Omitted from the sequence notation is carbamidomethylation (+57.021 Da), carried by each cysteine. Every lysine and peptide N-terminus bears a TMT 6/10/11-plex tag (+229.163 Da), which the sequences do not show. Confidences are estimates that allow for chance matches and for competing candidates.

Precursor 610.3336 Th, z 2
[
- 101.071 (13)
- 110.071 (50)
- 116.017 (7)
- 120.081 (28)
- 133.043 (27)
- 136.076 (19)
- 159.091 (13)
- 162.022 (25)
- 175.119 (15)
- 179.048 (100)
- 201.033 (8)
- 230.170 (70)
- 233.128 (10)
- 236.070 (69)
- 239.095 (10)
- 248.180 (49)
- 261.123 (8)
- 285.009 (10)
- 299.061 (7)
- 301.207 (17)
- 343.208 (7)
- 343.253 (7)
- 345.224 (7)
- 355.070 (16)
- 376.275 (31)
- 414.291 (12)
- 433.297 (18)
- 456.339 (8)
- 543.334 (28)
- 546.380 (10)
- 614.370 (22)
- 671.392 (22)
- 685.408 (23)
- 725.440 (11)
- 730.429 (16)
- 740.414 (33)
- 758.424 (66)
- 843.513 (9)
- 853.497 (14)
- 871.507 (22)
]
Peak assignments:
- y1, 179.048
- y2, 236.070
- b1, 301.207
- b2, 414.291
- b3, 543.334
- b4, 614.370
- b5, 671.392
- b6, 758.424
- b7, 871.507
- b6-H2O, 740.414
- b7-H2O, 853.497
- a6, 730.429
- a7, 843.513
- immonium C(cam), 133.043
- cleaved tag, 230.170
Candidates, best first:
1) ALEAGSLLGC: confident
Mods: only the fixed ones | Formula: C49[13C]4H91N12[15N]O17S | Calculated mass: 1218.6481 Da | Precursor mass error: +3.7 ppm | Matched intensity: 56% | Cleavages seen: 9 of 9 | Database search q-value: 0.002 | Protein: calpain-2 (CAPN11, I3JJX0) | Residues: 231-240 | Protein's organism: Oreochromis niloticus | Order taken from the database: none

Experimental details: This one is from Oreochromis niloticus niloticus. Experimental condition: fraction: 10. Protease for the digest: trypsin. Instrument used: Q Exactive. Fragmentation used: HCD.